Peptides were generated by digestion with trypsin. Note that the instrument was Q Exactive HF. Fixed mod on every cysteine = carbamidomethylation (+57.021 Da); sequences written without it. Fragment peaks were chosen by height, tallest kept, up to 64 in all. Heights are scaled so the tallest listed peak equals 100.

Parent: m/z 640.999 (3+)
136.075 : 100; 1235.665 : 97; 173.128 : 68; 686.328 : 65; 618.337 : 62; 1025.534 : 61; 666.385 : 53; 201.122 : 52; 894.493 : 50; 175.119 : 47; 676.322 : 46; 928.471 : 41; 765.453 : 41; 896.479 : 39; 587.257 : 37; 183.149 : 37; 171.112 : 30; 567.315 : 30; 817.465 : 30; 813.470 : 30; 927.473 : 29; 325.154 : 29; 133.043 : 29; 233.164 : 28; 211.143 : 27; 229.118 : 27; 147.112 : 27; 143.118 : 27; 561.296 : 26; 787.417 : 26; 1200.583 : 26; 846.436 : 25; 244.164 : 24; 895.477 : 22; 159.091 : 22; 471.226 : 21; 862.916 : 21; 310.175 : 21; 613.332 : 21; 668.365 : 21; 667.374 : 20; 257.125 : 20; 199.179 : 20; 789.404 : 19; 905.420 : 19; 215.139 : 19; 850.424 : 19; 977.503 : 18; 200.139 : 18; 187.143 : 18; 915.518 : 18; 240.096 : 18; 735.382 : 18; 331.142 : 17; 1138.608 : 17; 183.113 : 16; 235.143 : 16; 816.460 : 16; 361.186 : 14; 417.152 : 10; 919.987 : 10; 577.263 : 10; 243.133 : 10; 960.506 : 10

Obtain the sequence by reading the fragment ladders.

The precursor ion (m/z 640.999, charge 3+) has a neutral mass of 1919.975 Da.

y series, C-terminal residue first, counted from water plus a proton (19.018):
y1 147.112: +128.094 = K
y2 310.175: +163.063 = Y
y4 567.315: +257.140 = a mass that would fit E + K, or R + T
y5 666.385: +99.070 = V
y6 765.453: +99.068 = V
y7 894.493: +129.040 = E
y8 1025.534: +131.041 = M
y9 1138.608: +113.074 = L/I
y10 1235.665: +97.057 = P
Whole peptide (MH+) minus the last y ion: 685.32 = a gap (residues unknown)

The b series is read from the N-terminus and starts from a proton (1.007):
b2 171.112: +170.105 = a mass that would fit A + V, or G + L/I
b3 331.142: +160.030 = C(+57.02)
b5 587.257: +256.115 = a gap consistent with Q + Q
b6 686.328: +99.071 = V

Combined: [170.105]C[256.115]VPLMEVV[257.140]YK. These steps give only the mass of each gap. L stands for leucine or isoleucine, which have the same mass.

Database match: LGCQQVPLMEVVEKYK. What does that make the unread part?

- LG: calculated 170.106, observed 170.105
- QQ: calculated 256.117, observed 256.115
- EK: calculated 257.138, observed 257.140
Whole peptide: calculated 1919.985 Da, measured 1919.975.

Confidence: 0.99
Fragment annotation:
ion	m/z
Y immonium	136.075
y10	1235.665
b6	686.328
y10 2+	618.337
y8	1025.534
y5	666.385
int(EV-CO)	201.122
y7	894.493
y6	765.453
b5	587.257
int(PL-CO)	183.149
b2	171.112
y4	567.315
C(cam) immonium	133.043
int(PL)	211.143
int(EV)	229.118
y1	147.112
a2	143.118
y9-NH3 2+	561.296
y13-NH3 2+	787.417
int(PLME)	471.226
y2	310.175
int(QQ)	257.125
b3	331.142
y9	1138.608
int(CQQ)	417.152